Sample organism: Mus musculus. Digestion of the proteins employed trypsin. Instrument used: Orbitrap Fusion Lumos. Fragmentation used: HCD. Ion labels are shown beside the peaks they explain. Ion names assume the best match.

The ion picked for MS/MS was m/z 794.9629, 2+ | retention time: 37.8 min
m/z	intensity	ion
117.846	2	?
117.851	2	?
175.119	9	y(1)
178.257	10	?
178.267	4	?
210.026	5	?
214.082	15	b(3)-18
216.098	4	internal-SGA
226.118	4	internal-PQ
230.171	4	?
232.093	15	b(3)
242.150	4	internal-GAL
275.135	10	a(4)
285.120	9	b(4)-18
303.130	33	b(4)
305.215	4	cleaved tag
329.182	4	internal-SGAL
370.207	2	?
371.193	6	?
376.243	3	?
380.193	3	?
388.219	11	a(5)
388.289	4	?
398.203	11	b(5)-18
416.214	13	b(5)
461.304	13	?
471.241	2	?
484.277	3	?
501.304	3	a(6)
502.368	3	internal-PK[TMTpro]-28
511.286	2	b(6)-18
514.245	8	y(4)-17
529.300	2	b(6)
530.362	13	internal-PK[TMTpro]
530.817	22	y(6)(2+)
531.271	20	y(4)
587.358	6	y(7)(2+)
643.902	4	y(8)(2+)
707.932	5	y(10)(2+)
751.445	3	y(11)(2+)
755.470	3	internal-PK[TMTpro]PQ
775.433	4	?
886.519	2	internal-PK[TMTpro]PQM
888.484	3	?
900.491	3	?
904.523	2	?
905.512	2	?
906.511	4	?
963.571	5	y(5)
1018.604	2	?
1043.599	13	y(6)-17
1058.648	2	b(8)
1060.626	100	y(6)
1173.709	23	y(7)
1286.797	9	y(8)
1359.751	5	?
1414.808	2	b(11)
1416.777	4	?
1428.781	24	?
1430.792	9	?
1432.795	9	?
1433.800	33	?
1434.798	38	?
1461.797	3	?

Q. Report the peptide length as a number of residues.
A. It has 12 residues.

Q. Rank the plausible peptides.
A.
1) SSGALLPK[TMTpro]PQMR (confident)

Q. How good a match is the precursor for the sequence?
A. The theoretical m/z is 794.9618, which gives an error of +1.3 ppm.

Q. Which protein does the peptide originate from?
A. Cytochrome c oxidase subunit 6C (Cox6c, Q9CPQ1), residues 2 to 13.

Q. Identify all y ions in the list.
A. y1, y4, y5, y6, y7, y8, y10 and y11.

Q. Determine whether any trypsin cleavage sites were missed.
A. None present.